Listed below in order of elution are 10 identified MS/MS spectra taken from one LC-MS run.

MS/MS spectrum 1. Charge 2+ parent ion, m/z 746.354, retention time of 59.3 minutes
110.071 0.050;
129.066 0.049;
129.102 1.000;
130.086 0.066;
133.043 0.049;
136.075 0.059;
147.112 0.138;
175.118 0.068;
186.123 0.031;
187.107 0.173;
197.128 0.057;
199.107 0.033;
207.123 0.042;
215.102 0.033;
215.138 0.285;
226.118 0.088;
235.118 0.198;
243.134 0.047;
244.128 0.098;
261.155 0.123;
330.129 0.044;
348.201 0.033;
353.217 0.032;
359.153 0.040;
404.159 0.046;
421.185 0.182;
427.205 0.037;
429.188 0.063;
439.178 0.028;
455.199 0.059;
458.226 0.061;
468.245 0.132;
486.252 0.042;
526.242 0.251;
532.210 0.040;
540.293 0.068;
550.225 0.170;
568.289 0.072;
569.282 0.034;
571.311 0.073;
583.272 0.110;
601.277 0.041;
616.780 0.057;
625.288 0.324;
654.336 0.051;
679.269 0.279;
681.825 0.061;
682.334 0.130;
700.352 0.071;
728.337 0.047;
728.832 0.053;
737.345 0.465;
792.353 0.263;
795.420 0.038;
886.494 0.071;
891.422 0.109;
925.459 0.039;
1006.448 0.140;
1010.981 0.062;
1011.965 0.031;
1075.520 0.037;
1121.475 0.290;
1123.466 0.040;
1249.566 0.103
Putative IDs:
  EIKDDVIEEC[+57.0215]NK, probability 99%
Modified residues: carbamidomethylation on C10
Molecular formula: C61H102N16O25S
Share of listed intensity explained: 74%
Annotated peaks:
  129.102 y1-H2O+
  130.086 y1-NH3+
  133.043 immonium C(cam)
  147.112 y1+
  187.107 int(DV-CO)
  215.102 int(DV)
  215.138 a2+
  243.134 b2+
  244.128 y2-NH3+
  261.155 y2+
  330.129 int(DDV)
  353.217 b3-H2O+
  359.153 int(KDD)
  404.159 y3-NH3+
  421.185 y3+
  458.226 int(KDDV)
  468.245 b4-H2O+
  486.252 b4+
  550.225 y4+
  583.272 b5-H2O+
  601.277 b5+
  616.780 y10-NH3++
  625.288 y10++
  679.269 y5+
  681.825 y11++
  682.334 b6-H2O+
  700.352 b6+
  737.345 precursor-H2O++
  792.353 y6+
  795.420 b7-H2O+
  891.422 y7+
  1006.448 y8+
  1121.475 y9+
  1249.566 y10+

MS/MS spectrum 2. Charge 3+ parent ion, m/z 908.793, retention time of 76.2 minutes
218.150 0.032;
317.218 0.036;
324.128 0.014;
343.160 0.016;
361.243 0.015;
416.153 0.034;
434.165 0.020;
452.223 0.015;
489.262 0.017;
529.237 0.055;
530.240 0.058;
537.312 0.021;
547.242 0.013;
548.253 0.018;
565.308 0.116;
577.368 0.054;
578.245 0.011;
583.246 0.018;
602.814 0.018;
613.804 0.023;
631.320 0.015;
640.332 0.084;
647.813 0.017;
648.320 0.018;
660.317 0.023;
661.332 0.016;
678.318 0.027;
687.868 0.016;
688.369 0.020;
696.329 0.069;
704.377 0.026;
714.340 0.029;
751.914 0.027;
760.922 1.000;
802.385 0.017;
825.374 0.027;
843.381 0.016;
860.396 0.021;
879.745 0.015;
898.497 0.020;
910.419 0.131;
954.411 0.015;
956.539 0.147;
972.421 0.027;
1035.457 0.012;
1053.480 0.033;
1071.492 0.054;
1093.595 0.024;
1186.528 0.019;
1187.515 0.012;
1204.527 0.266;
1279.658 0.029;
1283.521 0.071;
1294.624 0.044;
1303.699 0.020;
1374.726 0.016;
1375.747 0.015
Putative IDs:
  [+42.0106]-LFC[+57.0215]SEYHPKIKGEHPGLSIGDVAK, probability 90%
Modified residues: acetylation on the N-terminus and carbamidomethylation on C3
Molecular formula: C123H190N32O36S
Share of listed intensity explained: 59%
Annotated peaks:
  218.150 y2+
  317.218 y3+
  324.128 int(GEH)
  343.160 int(GDVA)
  452.223 int(KGEH)
  489.262 y5+
  602.814 y12-H2O++
  631.320 y13-H2O++
  640.332 y13++
  704.377 y14++
  751.914 y15-H2O++
  760.922 y15++
  956.539 y10+
  1093.595 y11+
  1186.528 b9-H2O+
  1187.515 b9-NH3+
  1204.527 b9+
  1279.658 y13+

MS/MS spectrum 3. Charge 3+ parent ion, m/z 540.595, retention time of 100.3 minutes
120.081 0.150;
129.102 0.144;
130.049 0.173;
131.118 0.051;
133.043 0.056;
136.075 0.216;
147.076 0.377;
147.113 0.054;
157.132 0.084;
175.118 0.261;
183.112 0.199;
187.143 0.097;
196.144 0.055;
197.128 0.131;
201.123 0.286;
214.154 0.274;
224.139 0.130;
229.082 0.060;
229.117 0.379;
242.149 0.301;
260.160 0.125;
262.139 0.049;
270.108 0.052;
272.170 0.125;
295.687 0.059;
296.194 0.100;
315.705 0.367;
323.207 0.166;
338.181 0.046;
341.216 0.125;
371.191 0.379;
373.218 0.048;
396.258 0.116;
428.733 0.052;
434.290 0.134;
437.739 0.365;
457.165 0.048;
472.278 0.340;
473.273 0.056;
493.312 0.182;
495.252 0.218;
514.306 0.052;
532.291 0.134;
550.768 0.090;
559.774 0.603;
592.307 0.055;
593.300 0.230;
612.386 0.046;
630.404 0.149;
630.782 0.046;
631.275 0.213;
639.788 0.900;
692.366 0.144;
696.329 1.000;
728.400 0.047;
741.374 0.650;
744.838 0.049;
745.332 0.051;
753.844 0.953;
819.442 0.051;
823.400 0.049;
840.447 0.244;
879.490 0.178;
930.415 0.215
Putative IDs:
  LDLC[+57.0215]EDEDVSIRR, probability 99%
Modified residues: carbamidomethylation on C4
Molecular formula: C65H110N20O26S
Share of listed intensity explained: 49%
Annotated peaks:
  133.043 immonium C(cam)
  175.118 y1+
  201.123 a2+
  229.117 b2+
  315.705 y5++
  373.218 y6++
  428.733 y7-H2O++
  437.739 y7++
  495.252 y8++
  514.306 y4-NH3+
  550.768 y9-H2O++
  559.774 y9++
  612.386 y5-H2O+
  630.404 y5+
  630.782 y10-H2O++
  631.275 b5+
  639.788 y10++
  696.329 y11++
  728.400 y6-NH3+
  744.838 y12-H2O++
  745.332 y12-NH3++
  753.844 y12++

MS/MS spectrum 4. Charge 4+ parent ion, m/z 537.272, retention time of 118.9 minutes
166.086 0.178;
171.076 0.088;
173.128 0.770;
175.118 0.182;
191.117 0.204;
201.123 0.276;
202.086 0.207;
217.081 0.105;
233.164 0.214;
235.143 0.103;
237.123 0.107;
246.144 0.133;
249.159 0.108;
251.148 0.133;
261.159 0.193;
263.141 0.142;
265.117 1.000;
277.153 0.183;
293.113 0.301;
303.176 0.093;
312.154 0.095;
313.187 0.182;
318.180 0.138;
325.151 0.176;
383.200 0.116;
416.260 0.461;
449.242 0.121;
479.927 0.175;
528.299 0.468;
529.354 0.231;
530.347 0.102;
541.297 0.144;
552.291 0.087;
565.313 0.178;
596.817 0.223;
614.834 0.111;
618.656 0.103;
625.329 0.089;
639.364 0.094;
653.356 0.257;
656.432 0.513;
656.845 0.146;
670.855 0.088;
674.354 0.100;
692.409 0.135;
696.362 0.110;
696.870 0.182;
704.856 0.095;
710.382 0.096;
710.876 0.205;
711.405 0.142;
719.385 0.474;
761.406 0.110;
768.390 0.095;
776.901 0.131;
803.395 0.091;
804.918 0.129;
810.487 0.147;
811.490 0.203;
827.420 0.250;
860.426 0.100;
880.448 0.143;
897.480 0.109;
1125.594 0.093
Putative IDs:
  YESLTDPSKLDSGKELHIN, probability 99%
Modified residues: none
Molecular formula: C93H148N24O34
Share of listed intensity explained: 33%
Annotated peaks:
  246.144 y2+
  265.117 a2+
  293.113 b2+
  313.187 int(PSK)
  383.200 y3+
  449.242 y8++
  479.927 y13+++
  541.297 int(PSKLD)
  618.656 y17+++
  625.329 y5+
  670.855 y12++
  710.382 y13-H2O++
  710.876 y13-NH3++
  719.385 y13++
  768.390 y14-NH3++
  776.901 y14++
  827.420 y15++
  880.448 y8-NH3+
  897.480 y8+
  1125.594 y10+

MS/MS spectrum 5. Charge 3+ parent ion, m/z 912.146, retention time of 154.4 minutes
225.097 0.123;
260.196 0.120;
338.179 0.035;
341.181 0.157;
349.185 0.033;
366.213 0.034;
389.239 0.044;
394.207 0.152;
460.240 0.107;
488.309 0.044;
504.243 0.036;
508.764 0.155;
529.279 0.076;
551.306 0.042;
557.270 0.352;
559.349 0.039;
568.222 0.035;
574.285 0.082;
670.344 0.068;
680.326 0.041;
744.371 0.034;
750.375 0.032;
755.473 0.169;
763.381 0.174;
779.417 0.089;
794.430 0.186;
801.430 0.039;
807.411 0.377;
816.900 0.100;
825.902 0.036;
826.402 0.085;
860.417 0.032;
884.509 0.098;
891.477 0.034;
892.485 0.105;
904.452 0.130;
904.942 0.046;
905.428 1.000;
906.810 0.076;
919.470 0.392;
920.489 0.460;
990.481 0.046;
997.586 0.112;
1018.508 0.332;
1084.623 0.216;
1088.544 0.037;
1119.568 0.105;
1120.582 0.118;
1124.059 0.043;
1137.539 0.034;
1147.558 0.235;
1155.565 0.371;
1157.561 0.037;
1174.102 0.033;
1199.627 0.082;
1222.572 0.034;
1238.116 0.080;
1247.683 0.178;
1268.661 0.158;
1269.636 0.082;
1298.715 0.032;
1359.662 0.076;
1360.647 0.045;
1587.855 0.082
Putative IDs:
  SHLGRPDGVPMPDKYSLEPVAVELK, probability 99%
Modified residues: none
Molecular formula: C122H196N32O37S
Share of listed intensity explained: 40%
Annotated peaks:
  225.097 b2+
  260.196 y2+
  338.179 b3+
  341.181 int(PDK)
  389.239 y3+
  460.240 b9++
  488.309 y4+
  504.243 int(PDKY)
  508.764 b10++
  551.306 b5+
  559.349 y5+
  574.285 b11++
  680.326 b13++
  744.371 b14++
  763.381 b7+
  794.430 y14++
  816.900 b15-H2O++
  825.902 b15++
  860.417 b16-H2O++
  884.509 y8+
  891.477 a9+
  919.470 b9+
  990.481 b18++
  997.586 y9+
  1084.623 y10+
  1088.544 b20++
  1119.568 a11+
  1124.059 b21++
  1147.558 b11+
  1238.116 b23++
  1247.683 y11+
  1587.855 y14+

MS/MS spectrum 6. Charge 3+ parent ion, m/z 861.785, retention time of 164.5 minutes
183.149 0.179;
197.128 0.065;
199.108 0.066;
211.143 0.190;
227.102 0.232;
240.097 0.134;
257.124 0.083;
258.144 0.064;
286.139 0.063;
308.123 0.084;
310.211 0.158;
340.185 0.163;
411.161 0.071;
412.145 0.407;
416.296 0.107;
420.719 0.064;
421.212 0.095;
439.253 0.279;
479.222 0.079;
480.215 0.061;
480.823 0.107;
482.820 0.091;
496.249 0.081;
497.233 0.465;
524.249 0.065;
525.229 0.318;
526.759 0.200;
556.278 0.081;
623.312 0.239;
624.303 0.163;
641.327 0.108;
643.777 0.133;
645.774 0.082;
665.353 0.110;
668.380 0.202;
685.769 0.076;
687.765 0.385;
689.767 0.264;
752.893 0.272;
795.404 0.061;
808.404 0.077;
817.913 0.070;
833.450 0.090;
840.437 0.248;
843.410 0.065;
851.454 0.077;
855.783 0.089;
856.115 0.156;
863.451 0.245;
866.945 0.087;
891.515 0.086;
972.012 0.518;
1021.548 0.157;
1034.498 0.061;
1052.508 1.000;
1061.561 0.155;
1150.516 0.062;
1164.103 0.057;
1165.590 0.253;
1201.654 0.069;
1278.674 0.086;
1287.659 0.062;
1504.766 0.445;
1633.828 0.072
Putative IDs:
  QQN[+0.9840]GIVPIVEPEILPDGDHDLKR, probability 98%
Modified residues: deamidation on N3
Molecular formula: C113H183N31O38
Share of listed intensity explained: 73%
Annotated peaks:
  183.149 int(PI-CO)
  197.128 int(VP)
  199.108 int(EP-CO)
  211.143 int(PI)
  227.102 int(EP)
  240.097 b2-NH3+
  257.124 b2+
  286.139 int(N[+0.9840]GI)
  310.211 int(IVP)
  340.185 int(PEI)
  411.161 b4-H2O+
  412.145 b4-NH3+
  416.296 y3+
  420.719 y7++
  439.253 int(PIVE)
  524.249 b5-H2O+
  525.229 b5-NH3+
  526.759 y9++
  623.312 b6-H2O+
  624.303 b6-NH3+
  641.327 b6+
  665.353 int(PIVEPE)
  668.380 y5+
  752.893 y13++
  808.404 y14-H2O++
  833.450 b8-H2O+
  840.437 y7+
  851.454 b8+
  855.783 precursor-H2O+++
  856.115 precursor-NH3+++
  866.945 y15++
  972.012 y17++
  1021.548 y18++
  1034.498 y9-H2O+
  1052.508 y9+
  1061.561 b10-H2O+
  1164.103 y21++
  1165.590 y10+
  1278.674 y11+
  1287.659 b12-H2O+
  1504.766 y13+
  1633.828 y14+

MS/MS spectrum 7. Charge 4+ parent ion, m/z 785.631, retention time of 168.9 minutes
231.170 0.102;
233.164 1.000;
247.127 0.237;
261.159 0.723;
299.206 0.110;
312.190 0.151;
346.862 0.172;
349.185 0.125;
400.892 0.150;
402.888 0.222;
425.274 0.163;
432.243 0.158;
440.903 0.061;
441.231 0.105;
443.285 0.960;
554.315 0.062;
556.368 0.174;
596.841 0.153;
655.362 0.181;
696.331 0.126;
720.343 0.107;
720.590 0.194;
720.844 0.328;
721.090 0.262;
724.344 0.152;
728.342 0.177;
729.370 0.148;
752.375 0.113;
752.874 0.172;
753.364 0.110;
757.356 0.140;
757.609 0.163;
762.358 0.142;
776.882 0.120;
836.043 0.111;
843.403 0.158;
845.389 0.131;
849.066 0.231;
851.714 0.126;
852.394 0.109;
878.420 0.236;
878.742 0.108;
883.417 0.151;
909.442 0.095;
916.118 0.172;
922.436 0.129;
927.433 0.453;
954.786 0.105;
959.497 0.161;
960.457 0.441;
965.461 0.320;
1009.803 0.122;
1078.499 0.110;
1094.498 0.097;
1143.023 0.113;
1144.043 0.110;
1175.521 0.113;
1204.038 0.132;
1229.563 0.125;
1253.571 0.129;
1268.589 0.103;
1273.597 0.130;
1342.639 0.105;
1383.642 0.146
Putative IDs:
  LFVGGIKEDTEEHHLRDYFEEYGKID, probability 90%
Modified residues: none
Molecular formula: C142H207N35O46
Share of listed intensity explained: 46%
Annotated peaks:
  233.164 a2+
  247.127 y2+
  261.159 b2+
  299.206 int(GIK)
  349.185 int(YGK)
  432.243 y4+
  720.590 y24++++
  720.844 y24++++ M+1
  721.090 y24++++ M+2
  724.344 y6+
  728.342 b13++
  757.356 y25++++
  757.609 y25++++ M+1
  849.066 b21+++
  851.714 y20+++
  922.436 b23+++
  927.433 y23+++
  959.497 b9+
  960.457 y24+++
  1144.043 b19++
  1204.038 y19-H2O++
  1268.589 y20-NH3++

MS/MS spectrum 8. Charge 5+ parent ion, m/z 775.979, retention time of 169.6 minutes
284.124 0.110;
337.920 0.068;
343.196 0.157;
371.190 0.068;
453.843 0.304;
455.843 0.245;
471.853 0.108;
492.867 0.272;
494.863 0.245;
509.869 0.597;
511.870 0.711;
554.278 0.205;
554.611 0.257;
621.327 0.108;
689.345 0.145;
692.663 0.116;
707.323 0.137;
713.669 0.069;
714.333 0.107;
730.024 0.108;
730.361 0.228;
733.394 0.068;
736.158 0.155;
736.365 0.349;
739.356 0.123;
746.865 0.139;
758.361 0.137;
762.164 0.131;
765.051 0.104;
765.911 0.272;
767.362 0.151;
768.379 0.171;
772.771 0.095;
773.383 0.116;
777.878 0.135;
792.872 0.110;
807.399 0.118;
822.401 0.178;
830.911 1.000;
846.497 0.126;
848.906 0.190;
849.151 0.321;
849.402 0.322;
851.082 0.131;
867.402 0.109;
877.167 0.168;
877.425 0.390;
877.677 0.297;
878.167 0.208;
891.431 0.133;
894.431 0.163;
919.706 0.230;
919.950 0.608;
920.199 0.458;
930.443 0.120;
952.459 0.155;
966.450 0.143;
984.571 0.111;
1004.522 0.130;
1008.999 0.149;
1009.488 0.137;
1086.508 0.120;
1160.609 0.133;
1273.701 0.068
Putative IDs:
  AEGIIHDTETKMEEFKDQLPADEC[+57.0215]NKLKEEISK, probability 90%
Modified residues: carbamidomethylation on C24
Molecular formula: C165H267N43O60S2
Share of listed intensity explained: 29%
Annotated peaks:
  284.124 int(PAD)
  343.196 a4+
  371.190 b4+
  554.278 y14+++
  554.611 y14+++ M+1
  621.327 b6+
  689.345 y11++
  736.365 b7+
  739.356 b19+++
  746.865 y12++
  773.383 y13-H2O++
  792.872 b14++
  822.401 y14-NH3++
  830.911 y14++
  846.497 y7+
  894.431 y22+++
  930.443 b16++
  966.450 b9+
  1008.999 y17++

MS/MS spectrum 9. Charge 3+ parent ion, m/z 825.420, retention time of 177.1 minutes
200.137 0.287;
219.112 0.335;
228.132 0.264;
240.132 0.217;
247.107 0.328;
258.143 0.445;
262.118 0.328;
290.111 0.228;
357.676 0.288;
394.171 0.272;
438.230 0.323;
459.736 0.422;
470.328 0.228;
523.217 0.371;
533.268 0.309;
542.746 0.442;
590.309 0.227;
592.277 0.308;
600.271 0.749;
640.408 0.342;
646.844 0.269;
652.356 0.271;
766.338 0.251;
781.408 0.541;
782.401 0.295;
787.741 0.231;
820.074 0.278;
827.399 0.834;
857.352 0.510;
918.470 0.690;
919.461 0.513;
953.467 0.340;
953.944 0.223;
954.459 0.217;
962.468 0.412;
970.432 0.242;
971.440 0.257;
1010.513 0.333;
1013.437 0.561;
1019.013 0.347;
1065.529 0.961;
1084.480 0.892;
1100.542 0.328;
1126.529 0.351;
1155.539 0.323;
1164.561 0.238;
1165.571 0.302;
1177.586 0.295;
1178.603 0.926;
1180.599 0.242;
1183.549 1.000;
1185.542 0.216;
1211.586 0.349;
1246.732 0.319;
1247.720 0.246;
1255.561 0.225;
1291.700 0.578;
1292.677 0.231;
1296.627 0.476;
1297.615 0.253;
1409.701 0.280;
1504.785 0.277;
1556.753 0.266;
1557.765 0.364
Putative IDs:
  DDRVNPC[+57.0215]IGGVILFHETLYQK, probability 99%
Modified residues: carbamidomethylation on C7
Molecular formula: C110H172N30O33S
Share of listed intensity explained: 53%
Annotated peaks:
  228.132 int(IGG)
  258.143 y2-NH3+
  438.230 y3+
  459.736 y7++
  533.268 y8++
  542.746 b10++
  592.277 b11++
  600.271 b5+
  652.356 y5+
  781.408 y6+
  857.352 b7+
  918.470 y7+
  953.467 b17-H2O++
  953.944 b17-NH3++
  962.468 b17++
  970.432 b8+
  971.440 b8+ M+1
  1019.013 b18++
  1065.529 y8+
  1084.480 b10+
  1100.542 b19++
  1164.561 b20++
  1178.603 y9+
  1183.549 b11+
  1291.700 y10+
  1296.627 b12+
  1409.701 b13+

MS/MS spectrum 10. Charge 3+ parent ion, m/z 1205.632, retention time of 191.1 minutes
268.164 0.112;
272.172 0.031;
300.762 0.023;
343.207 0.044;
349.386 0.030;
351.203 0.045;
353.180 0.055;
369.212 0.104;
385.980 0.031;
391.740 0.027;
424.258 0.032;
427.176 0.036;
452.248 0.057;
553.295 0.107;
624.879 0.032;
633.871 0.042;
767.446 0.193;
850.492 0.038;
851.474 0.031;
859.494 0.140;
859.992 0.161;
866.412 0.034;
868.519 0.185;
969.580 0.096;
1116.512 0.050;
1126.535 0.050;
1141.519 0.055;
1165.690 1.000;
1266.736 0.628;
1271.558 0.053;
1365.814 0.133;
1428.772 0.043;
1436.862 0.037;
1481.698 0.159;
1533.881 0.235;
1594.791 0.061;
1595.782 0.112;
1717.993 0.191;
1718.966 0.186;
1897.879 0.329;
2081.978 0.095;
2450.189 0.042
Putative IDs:
  EEVSLDSPEREPILSSEPSPAVTPVTPTTLIAPR, probability 90%
Modified residues: none
Molecular formula: C158H260N40O56
Share of listed intensity explained: 88%
Annotated peaks:
  268.164 int(PAV)
  272.172 y2+
  343.207 y3+
  353.180 int(PSPA)
  369.212 int(PAVT)
  427.176 b4-H2O+
  452.248 int(PSPAV)
  553.295 int(PSPAVT)
  624.879 y12-H2O++
  633.871 y12++
  767.446 y15++
  850.492 y17-H2O++
  859.494 y17++
  859.992 y17++ M+1
  868.519 y8+
  969.580 y9+
  1165.690 y11+
  1266.736 y12+
  1271.558 b11+
  1365.814 y13+
  1436.862 y14+
  1481.698 b13+
  1533.881 y15+
  1594.791 b14+
  1595.782 b14+ M+1
  1717.993 y17+
  1897.879 b17+
  2081.978 b19+
  2450.189 b23+

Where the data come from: organism=Homo sapiens. Experimental condition: strain: K562; treatment: none (nuclear proteome); extract: nuclear extract, FASP digest; method: label-free, UPS2 spike-in. Precursors were fragmented using HCD.